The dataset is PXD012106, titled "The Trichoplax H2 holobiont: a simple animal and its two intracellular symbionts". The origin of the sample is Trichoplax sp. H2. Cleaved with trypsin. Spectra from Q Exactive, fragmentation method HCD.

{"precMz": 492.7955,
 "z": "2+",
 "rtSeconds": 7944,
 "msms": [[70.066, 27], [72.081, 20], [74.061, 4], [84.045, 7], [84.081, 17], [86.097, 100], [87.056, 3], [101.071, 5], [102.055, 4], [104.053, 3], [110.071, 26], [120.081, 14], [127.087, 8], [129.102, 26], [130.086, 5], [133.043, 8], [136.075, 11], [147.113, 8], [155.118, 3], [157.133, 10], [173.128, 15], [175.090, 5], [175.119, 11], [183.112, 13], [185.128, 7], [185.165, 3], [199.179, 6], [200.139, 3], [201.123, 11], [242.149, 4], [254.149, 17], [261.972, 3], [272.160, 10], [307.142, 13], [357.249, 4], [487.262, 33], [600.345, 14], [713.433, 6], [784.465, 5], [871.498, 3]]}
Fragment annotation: y1 = 175.119, y4 = 487.262, y5 = 600.345, y6 = 713.433, y7 = 784.465, y8 = 871.498, b2 = 201.123, b3 = 272.160, b2-H2O = 183.112, b3-H2O = 254.149, a2 = 173.128, internal-AL-CO = 157.133, internal-AL = 185.128, imm. P = 70.066, imm. T = 74.061, imm. L/I = 86.097, imm. N = 87.056
First choice: LSALLPNTR
Est. probability: 0.99
Modifications: none
Molecular formula: C43H77N13O13
Monoisotopic mass: 983.5764 Da
Precursor mass error: +0.1 ppm
Explained intensity: 59%
Cleavages seen: 6 of 8
Neutral mass: 983.576 Da
Order not fixed by the main ion series: P6-T8